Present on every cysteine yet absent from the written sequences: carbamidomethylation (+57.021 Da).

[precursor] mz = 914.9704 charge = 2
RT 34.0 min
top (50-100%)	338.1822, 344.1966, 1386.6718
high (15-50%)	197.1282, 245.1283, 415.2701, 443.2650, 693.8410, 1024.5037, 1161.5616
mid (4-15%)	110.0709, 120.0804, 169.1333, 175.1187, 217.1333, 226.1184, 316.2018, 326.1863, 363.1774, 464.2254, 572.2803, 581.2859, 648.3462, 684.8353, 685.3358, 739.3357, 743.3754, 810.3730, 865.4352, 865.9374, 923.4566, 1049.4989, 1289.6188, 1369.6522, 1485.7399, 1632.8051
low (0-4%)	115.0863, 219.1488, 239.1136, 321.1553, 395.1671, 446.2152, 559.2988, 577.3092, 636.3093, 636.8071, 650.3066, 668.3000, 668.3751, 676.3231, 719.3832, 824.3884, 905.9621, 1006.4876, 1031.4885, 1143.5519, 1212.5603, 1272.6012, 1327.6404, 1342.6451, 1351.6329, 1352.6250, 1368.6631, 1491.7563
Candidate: VPFVPQHTLAANTDYR, probability 99%
Modified residues: none
Chemical formula: C83H125N23O24
Theoretical neutral mass: 1827.9268 Da
Precursor mass error: -0.3 ppm
Share of listed intensity explained: 93%
Bond coverage: 13 of 15
Matched peaks:
y1: 175.1187
y2: 338.1822
y5: 668.3000
y6: 739.3357
y7: 810.3730
y8: 923.4566
y9: 1024.5037
y10: 1161.5616
y10 2+: 581.2859
y11: 1289.6188
y12: 1386.6718
y12 2+: 693.8410
y13: 1485.7399
y13 2+: 743.3754
y14: 1632.8051
y15 2+: 865.4352
b2: 197.1282
b3: 344.1966
b4: 443.2650
b6: 668.3751
b14: 1491.7563
y2-NH3: 321.1553
y9-H2O: 1006.4876
y10-H2O: 1143.5519
y10-H2O 2+: 572.2803
y11-NH3: 1272.6012
y11-H2O 2+: 636.3093
y11-NH3 2+: 636.8071
y12-H2O: 1368.6631
y12-NH3: 1369.6522
y12-H2O 2+: 684.8353
b3-H2O: 326.1863
a2: 169.1333
a3: 316.2018
a4: 415.2701
precursor-H2O 2+: 905.9621
internal-PF-CO: 217.1333
internal-PQ: 226.1184
internal-HT: 239.1136
internal-PF: 245.1283
internal-PQH: 363.1774
internal-PQHT: 464.2254
internal-PQHTL: 577.3092
internal-PQHTLA: 648.3462
immonium H: 110.0709
immonium F: 120.0804
y12-H2O 2+ isotope: 685.3358
y15 2+ isotope: 865.9374

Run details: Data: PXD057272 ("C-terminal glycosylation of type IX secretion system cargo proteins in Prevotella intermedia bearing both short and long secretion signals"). Species of origin: Prevotella intermedia ATCC 25611 = DSM 20706. The sample: strain: ATCC 25611; medium: brain-heart infusion and tryptic soy broth with hemin, vitamin K and cysteine; time: 24 h growth. The digest was prepared with trypsin. Analysis was carried out on Orbitrap Fusion Lumos.